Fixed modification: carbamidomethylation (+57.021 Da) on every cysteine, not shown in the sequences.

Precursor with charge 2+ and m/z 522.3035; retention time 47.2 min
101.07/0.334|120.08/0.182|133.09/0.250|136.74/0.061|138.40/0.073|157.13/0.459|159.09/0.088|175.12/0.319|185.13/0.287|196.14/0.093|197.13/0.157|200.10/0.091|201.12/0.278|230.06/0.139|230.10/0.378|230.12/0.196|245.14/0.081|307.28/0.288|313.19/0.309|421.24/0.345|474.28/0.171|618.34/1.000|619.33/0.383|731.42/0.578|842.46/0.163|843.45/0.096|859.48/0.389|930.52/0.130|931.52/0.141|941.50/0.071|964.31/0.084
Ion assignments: 618.34 y5, 731.42 y6, 157.13 a2, 859.48 y7, 421.24 y7-H2O 2+, 101.07 imm. Q, 175.12 y1, 313.19 b3, 185.13 b2, 474.28 y3, 842.46 y7-NH3, 931.52 y8 isotope, 930.52 y8, 200.10 internal-AQ, 159.09 imm. W
Putative IDs:
- LAQLGSWLR | confident
Modifications: none
Formula: C48H78N14O12
Mass error: +0.1 ppm
Share of listed intensity explained: 63%
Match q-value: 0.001

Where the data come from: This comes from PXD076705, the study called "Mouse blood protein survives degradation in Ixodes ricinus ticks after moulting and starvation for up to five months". The sample is from Ixodes ricinus. The study asks whether mouse blood proteins taken up by Ixodes ricinus larvae persist through moulting into nymphs and during later starvation, which is relevant to alpha-Gal sensitisation by ticks. Larvae were fed on mice and moulted into nymphs, and pooled nymphs were analysed at 0, 10 and 20 weeks of starvation. Unfed larvae served as the negative control. Sample details: material: whole tick protein extract (pooled ticks). Proteolysis: trypsin. Instrument: Q Exactive HF (fragmentation by HCD).